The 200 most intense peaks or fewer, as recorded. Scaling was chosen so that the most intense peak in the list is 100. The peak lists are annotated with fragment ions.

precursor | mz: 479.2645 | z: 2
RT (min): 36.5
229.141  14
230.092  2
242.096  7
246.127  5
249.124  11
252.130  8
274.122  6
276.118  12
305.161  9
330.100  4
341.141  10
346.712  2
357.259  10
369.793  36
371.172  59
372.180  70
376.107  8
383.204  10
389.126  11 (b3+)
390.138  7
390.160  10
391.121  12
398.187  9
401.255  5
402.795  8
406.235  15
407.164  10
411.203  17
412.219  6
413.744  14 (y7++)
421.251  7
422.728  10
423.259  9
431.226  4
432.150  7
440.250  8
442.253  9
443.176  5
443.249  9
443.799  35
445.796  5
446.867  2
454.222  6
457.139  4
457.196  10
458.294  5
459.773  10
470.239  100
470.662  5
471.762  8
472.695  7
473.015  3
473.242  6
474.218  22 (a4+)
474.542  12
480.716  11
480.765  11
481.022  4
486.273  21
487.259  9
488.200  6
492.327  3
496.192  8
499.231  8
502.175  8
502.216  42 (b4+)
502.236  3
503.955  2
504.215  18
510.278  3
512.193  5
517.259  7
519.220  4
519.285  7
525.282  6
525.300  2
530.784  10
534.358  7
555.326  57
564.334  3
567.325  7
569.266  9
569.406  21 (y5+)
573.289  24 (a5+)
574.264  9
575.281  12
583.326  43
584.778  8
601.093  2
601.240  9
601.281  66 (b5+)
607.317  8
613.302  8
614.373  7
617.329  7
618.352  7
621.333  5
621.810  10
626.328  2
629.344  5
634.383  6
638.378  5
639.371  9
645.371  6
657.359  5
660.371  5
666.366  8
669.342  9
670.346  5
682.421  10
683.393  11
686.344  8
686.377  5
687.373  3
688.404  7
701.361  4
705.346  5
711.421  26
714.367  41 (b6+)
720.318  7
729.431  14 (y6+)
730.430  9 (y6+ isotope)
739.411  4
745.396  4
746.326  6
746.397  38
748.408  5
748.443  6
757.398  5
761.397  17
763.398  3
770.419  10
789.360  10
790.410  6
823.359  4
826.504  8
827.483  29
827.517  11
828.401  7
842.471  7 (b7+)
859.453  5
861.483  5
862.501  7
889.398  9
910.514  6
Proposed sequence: MPC(+57.02)IVLKP - very likely
Mods: carbamidomethylation on C3
Chemical formula: C43H76N10O10S2
Matched intensity: 16%

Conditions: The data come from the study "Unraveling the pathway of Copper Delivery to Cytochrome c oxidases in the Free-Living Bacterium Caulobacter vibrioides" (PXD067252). Sample origin: Caulobacter vibrioides NA1000. Sample details: strain: NA1000; material: whole cells. The proteins underwent trypsin digestion. These spectra were measured on timsTOF Pro.